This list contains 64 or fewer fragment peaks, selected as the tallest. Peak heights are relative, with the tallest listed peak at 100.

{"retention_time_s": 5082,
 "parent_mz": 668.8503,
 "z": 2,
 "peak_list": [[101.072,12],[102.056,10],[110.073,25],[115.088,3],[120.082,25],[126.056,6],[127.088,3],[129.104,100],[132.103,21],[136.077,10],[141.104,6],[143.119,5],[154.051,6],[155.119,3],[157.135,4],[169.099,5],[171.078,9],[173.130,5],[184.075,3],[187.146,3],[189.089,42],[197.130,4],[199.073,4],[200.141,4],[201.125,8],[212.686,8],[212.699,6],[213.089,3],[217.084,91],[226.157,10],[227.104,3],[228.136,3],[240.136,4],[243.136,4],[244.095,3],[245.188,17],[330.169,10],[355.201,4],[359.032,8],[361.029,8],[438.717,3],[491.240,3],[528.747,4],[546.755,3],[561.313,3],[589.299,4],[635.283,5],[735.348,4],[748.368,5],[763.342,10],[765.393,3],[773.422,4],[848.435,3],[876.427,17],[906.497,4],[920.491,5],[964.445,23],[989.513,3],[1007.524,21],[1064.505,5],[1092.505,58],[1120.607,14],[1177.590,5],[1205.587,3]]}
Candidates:
#1 SELSFREDQIL (99%)
Elemental formula: C58H93N15O21
Calculated mass: 1335.6670 Da
Precursor mass error: +14.2 ppm
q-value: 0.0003
Observed mass: 1335.686 Da
Order not fixed by the main ion series: S1-E2, R6-D8
Matched peaks:
b2	217.084
b9	1092.505
a2	189.089
imm F	120.082
b8	964.445
y1	132.103
y8	1007.524
y2	245.188
y9	1120.607
imm Q	101.072
b3	330.169
imm E	102.056
internal LS	201.125
internal LS-CO	173.130
y7	920.491
a10	1177.590
a9	1064.505
b2-H2O	199.073
y6	773.422
internal EL	243.136
y8-H2O	989.513
b10	1205.587
b9++	546.755
internal DQ	244.095

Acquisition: Organism(s): Homo sapiens. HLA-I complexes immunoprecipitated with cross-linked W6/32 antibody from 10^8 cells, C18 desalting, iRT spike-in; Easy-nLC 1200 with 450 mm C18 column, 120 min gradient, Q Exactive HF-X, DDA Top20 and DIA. Recorded for this sample: strain: HAP1; material: cultured cells; extract: HLA class I immunopeptides (W6/32 immunoprecipitation). The peptides were analyzed without enzymatic digestion. Fragmented by HCD.